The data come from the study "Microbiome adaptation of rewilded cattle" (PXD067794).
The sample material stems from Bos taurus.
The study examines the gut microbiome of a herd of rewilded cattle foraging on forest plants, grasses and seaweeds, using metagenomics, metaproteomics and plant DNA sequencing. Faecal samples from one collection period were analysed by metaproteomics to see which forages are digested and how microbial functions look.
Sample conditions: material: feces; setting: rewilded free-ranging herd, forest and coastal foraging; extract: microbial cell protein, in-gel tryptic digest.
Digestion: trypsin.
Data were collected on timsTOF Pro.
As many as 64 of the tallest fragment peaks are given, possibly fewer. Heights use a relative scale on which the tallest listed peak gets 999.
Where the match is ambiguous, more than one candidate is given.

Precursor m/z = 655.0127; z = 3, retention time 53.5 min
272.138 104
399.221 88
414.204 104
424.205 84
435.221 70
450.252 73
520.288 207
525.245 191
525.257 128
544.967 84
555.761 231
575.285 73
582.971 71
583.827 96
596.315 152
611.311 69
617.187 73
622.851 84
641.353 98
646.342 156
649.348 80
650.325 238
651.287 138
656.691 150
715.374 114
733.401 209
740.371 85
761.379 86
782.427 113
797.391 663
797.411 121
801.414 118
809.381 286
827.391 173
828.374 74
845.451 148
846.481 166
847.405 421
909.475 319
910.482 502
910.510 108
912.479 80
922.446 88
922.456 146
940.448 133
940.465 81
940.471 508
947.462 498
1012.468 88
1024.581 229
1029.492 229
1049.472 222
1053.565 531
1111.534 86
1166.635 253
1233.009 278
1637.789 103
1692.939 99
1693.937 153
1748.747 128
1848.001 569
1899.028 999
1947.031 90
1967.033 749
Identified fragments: {"797.39": "y6", "1848.00": "y15", "1053.57": "b9", "940.47": "b8", "910.48": "y7", "809.38": "b7-H2O", "1166.64": "b10", "650.33": "y5", "733.40": "y6-CH4SO", "827.39": "b7", "846.48": "y7-CH4SO", "922.46": "b8-H2O", "272.14": "b2", "414.20": "b7++", "583.83": "b10++", "740.37": "b6", "912.48": "a8", "649.35": "precursor-NH3+++", "450.25": "y3", "611.31": "b5"}
ID: DRPIEESLLLFEAM[+15.9949]RK
Certainty: near certain
Also possible: none in contention
Molecular formula: C86H143N23O27S
Theoretical neutral mass: 1962.0244 Da
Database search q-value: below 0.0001
Protein match: Glutamine--tRNA ligase (QARS1, Q3MHH4)
Protein positions: 377-392
Organism: Bos taurus
Residues the ladder does not order: P3-E5, E12-A13, M14-K16